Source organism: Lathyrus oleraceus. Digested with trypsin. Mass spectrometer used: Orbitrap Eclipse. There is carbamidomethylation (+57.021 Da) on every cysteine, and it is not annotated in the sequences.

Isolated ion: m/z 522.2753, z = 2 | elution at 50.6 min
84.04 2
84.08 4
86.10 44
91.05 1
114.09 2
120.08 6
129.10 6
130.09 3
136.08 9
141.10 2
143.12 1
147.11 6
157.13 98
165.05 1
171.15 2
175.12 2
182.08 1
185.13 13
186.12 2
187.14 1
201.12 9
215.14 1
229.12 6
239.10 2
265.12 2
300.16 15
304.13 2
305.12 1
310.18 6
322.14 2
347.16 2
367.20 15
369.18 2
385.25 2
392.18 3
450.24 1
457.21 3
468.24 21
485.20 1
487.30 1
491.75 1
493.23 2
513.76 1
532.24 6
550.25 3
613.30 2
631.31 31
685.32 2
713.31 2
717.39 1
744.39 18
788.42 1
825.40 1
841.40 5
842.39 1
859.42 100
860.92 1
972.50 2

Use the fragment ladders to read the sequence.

The precursor at m/z 522.2753 with charge 2+ has a neutral mass of 1042.536 Da.

y fragments, read from the C-terminus, starting with one water and one proton (19.018):
y1 147.11: +128.09 = K
y2 310.18: +163.07 = Y
y3 367.20: +57.02 = G
y4 468.24: +101.04 = T
y5 631.31: +163.07 = Y
y6 744.39: +113.08 = L/I
y7 859.42: +115.03 = D
y8 972.50: +113.08 = L/I
From the last y ion to the whole peptide (MH+): 71.04 = A

The b series is read from the N-terminus and starts from a proton (1.007):
b2 185.13: +184.12 = maybe A + L/I; order not shown
b3 300.16: +115.03 = D

The peptide in the match is AIDIYTGYK, at 1042.534 Da by calculation. The steps do not tell L from I, so the letters chosen there are not shown by the ladders.

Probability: 0.99
Annotation: 147.11 (y1), 310.18 (y2), 367.20 (y3), 468.24 (y4), 631.31 (y5), 744.39 (y6), 859.42 (y7), 972.50 (y8), 185.13 (b2), 300.16 (b3), 129.10 (y1-H2O), 130.09 (y1-NH3), 450.24 (y4-H2O), 613.30 (y5-H2O), 841.40 (y7-H2O), 842.39 (y7-NH3), 157.13 (a2), 513.76 (p-NH3++), 201.12 (internal ID-CO), 229.12 (internal ID), 265.12 (internal YT), 304.13 (internal YTG-H2O), 322.14 (internal YTG), 392.18 (internal DIY), 485.20 (internal YTGY), 493.23 (internal DIYT), 84.08 (imm K-NH3), 86.10 (imm L/I), 136.08 (imm Y)